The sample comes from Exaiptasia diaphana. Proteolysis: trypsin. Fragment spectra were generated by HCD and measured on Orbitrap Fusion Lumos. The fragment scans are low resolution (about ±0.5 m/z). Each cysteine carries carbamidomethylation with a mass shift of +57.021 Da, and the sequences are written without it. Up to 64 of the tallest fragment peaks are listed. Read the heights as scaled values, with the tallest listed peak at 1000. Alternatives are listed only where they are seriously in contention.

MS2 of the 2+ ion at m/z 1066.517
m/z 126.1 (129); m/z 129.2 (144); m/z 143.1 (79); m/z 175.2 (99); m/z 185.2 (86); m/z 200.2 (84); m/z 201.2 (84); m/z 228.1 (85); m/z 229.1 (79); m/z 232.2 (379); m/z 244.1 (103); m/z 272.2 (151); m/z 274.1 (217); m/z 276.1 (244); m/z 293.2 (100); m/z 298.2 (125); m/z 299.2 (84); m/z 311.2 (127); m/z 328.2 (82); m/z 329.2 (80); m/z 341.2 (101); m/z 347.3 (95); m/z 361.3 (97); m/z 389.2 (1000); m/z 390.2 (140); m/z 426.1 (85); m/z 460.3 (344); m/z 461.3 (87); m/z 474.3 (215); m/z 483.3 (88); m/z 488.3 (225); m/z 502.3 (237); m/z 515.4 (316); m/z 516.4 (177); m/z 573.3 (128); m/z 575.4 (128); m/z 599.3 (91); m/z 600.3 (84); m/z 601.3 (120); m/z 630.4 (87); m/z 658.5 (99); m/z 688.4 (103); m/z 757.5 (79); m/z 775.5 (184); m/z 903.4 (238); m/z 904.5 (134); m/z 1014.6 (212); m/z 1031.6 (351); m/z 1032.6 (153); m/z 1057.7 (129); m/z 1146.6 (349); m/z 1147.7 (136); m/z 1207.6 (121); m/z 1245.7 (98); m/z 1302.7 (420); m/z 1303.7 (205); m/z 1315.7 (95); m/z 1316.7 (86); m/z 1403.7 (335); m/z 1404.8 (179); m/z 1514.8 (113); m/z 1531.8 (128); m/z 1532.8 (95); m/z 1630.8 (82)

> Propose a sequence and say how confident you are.
ICDIVQTGVDQGASLDLDGR
Confidence in the match: very high

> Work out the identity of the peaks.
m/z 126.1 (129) [?]; m/z 129.2 (144) [?]; m/z 143.1 (79) [?]; m/z 175.2 (99) [y1]; m/z 185.2 (86) [?]; m/z 200.2 (84) [?]; m/z 201.2 (84) [?]; m/z 228.1 (85) [?]; m/z 229.1 (79) [?]; m/z 232.2 (379) [y2]; m/z 244.1 (103) [?]; m/z 272.2 (151) [?]; m/z 274.1 (217) [b2]; m/z 276.1 (244) [?]; m/z 293.2 (100) [?]; m/z 298.2 (125) [?]; m/z 299.2 (84) [?]; m/z 311.2 (127) [?]; m/z 328.2 (82) [?]; m/z 329.2 (80) [?]; m/z 341.2 (101) [?]; m/z 347.3 (95) [y3]; m/z 361.3 (97) [a3]; m/z 389.2 (1000) [b3]; m/z 390.2 (140) [b3 13C]; m/z 426.1 (85) [?]; m/z 460.3 (344) [y4]; m/z 461.3 (87) [y4 13C]; m/z 474.3 (215) [a4]; m/z 483.3 (88) [?]; m/z 488.3 (225) [?]; m/z 502.3 (237) [b4]; m/z 515.4 (316) [?]; m/z 516.4 (177) [?]; m/z 573.3 (128) [a5]; m/z 575.4 (128) [y5]; m/z 599.3 (91) [?]; m/z 600.3 (84) [?]; m/z 601.3 (120) [b5]; m/z 630.4 (87) [?]; m/z 658.5 (99) [?]; m/z 688.4 (103) [y6]; m/z 757.5 (79) [?]; m/z 775.5 (184) [y7]; m/z 903.4 (238) [y9]; m/z 904.5 (134) [y9 13C]; m/z 1014.6 (212) [y10-NH3]; m/z 1031.6 (351) [y10]; m/z 1032.6 (153) [y10 13C]; m/z 1057.7 (129) [p-H2O++]; m/z 1146.6 (349) [y11]; m/z 1147.7 (136) [y11 13C]; m/z 1207.6 (121) [?]; m/z 1245.7 (98) [y12]; m/z 1302.7 (420) [y13]; m/z 1303.7 (205) [y13 13C]; m/z 1315.7 (95) [?]; m/z 1316.7 (86) [?]; m/z 1403.7 (335) [y14]; m/z 1404.8 (179) [y14 13C]; m/z 1514.8 (113) [y15-NH3]; m/z 1531.8 (128) [y15]; m/z 1532.8 (95) [y15 13C]; m/z 1630.8 (82) [y16]

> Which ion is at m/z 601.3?
The peak at m/z 601.3 is assigned to b5, which represents the first 5 residues (ICDIV), charge 1+.

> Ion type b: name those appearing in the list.
b2, b3, b4 and b5.

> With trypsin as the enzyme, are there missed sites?
None.

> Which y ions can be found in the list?
y1, y2, y3, y4, y5, y6, y7, y9, y10, y11, y12, y13, y14, y15 and y16.